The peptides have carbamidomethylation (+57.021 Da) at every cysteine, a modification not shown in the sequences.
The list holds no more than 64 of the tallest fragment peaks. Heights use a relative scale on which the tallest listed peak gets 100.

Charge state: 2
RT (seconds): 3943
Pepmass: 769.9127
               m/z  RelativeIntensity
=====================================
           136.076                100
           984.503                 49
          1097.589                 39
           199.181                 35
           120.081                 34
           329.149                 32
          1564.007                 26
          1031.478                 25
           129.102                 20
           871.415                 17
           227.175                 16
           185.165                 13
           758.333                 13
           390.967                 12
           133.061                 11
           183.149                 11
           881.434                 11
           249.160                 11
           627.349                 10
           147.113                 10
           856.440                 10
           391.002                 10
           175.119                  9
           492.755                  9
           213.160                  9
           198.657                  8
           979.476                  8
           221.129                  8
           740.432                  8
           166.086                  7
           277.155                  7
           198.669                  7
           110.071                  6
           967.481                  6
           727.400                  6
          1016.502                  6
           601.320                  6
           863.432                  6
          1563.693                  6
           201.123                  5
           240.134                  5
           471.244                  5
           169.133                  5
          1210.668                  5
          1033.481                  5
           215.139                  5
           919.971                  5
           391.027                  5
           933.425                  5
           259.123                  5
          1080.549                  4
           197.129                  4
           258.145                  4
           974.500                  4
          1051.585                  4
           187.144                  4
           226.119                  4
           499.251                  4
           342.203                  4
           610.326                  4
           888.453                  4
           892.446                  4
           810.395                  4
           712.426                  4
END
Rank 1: LLDEKQEQLLYF (confident, 99%)
Explained intensity: 53%
Bonds covered: 9 of 11
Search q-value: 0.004
From protein: META domain-containing protein (FUT82_14240, A0A0B7GWS9)
Protein positions: 148-159
Observed mass: 1537.811 Da
Termini: one end was not made by the enzyme
Order not fixed by the main ion series: K5-Q6
Ion assignments:
120.081,F immonium
136.076,Y immonium
166.086,y1
199.181,a2
227.175,b2
240.134,internal EK-H2O
249.160,internal LY-CO
258.145,internal EK
277.155,internal LY
329.149,y2
342.203,b3
471.244,b4
492.755,b8(2+)
499.251,internal QEQL
727.400,b6
856.440,b7
967.481,b8-NH3
984.503,b8
1080.549,b9-NH3
1097.589,b9
1210.668,b10

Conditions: Proteins were digested with trypsin. Tandem mass spectra were obtained on Q Exactive.